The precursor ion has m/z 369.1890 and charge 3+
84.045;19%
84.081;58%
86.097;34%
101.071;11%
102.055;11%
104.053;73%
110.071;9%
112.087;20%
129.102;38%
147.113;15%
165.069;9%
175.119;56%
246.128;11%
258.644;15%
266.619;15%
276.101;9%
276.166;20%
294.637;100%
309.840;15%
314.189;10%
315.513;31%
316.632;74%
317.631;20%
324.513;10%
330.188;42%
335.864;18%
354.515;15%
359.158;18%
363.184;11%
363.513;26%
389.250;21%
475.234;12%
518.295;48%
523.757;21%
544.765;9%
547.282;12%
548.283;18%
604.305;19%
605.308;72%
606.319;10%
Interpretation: RRC(+57.02)DELTR, probability 99%
Elemental formula: C42H76N18O15S | Precursor error: -0.6 ppm | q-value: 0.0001 | Order not shown by the fragments: R2-D4
Fragment assignments: 84.045 [immonium E-H2O], 86.097 [immonium L/I], 102.055 [immonium E], 112.087 [immonium R-NH3], 175.119 [y1], 276.166 [y2], 294.637 [b4 2+], 359.158 [b5 2+], 363.184 [precursor-H2O 3+], 363.513 [precursor-NH3 3+], 389.250 [y3], 475.234 [y7 2+], 518.295 [y4]

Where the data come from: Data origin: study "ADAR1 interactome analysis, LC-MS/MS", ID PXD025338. The biological material was derived from Homo sapiens. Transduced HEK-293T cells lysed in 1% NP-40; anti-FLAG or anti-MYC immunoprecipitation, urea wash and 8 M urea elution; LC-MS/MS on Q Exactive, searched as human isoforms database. The peptides come from proteins digested with trypsin. Acquisition: HCD on Q Exactive.